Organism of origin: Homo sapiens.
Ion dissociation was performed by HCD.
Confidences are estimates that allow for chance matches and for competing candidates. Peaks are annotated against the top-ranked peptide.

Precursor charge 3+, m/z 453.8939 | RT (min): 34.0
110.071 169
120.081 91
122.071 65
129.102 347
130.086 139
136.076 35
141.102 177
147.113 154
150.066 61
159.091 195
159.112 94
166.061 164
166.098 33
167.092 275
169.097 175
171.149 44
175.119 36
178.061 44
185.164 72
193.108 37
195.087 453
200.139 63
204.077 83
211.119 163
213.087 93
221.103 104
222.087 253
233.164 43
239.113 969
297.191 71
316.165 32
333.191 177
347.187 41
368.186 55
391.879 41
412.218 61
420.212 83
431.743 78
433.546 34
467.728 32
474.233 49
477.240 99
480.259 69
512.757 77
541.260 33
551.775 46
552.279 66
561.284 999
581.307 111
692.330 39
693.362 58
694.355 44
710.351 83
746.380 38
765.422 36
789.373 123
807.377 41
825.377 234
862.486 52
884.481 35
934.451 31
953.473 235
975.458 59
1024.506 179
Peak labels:
| m/z | ion |
|---|---|
| 147.113 | y1 +K |
| 333.191 | y2 +W |
| 480.259 | y3 +F |
| 581.307 | y4 +T |
| 710.351 | y5 +E |
| 825.377 | y6 +D |
| 953.473 | y7 +K |
| 477.240 | y7^2 |
| 1024.506 | y8 +A |
| 512.757 | y8^2 |
| 561.284 | y9^2 +P |
| 420.212 | y10^3 +H |
| 239.113 | b2 +TH |
| 129.102 | y1-H2O |
| 130.086 | y1-NH3 |
| 316.165 | y2-NH3 |
| 552.279 | y9-H2O^2 |
| 221.103 | b2-H2O |
| 211.119 | a2 |
| 141.102 | internal PA-CO |
| 169.097 | internal PA |
| 200.139 | internal AK |
| 297.191 | internal PAK |
| 412.218 | internal PAKD |
| 541.260 | internal PAKDE |
| 110.071 | imm. H |
| 120.081 | imm. F |
| 159.091 | imm. W |
Leading candidate: THPAKDETFWK (confidence 0.99)
Modified residues: none | Elemental formula: C63H90N16O18 | Intensity explained: 66% | Species: Homo sapiens | Order not shown by the fragments: none